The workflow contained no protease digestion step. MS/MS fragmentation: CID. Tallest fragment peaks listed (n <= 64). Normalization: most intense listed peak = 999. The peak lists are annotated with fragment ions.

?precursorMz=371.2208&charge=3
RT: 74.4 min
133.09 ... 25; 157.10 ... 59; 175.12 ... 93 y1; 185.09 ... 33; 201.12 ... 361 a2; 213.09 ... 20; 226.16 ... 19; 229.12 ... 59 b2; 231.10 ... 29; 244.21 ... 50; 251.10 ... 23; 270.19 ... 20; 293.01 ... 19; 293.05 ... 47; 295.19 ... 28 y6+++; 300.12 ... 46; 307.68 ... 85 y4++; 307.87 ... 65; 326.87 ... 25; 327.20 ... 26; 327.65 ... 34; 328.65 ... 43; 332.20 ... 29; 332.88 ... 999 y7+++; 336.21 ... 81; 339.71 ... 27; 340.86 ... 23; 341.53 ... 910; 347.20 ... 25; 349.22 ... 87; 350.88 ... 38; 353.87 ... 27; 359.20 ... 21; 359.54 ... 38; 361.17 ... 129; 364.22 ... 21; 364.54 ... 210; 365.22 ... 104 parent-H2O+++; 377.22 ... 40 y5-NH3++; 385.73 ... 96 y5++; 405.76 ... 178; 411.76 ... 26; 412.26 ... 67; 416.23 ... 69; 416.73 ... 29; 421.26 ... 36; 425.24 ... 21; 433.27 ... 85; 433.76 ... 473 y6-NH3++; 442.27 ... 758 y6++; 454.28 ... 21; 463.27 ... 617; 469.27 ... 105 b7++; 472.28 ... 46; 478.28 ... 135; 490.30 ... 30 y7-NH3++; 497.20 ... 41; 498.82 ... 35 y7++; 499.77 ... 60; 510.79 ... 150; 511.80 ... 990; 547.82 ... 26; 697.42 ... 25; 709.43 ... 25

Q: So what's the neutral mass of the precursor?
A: Evaluating 3 × (m/z − 1.00728) gives 1110.641 Da.

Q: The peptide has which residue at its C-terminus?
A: Arginine [R].

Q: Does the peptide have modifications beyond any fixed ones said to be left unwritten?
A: Modifications to report: none.

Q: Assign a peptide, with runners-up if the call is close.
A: DLIRPWRR
Probability: 0.99
Likely also present: SPDLPKLKPD (3+), giving b2 185.09, y2 231.10, b3 300.12, y3 359.20, y4 472.28, y6 697.42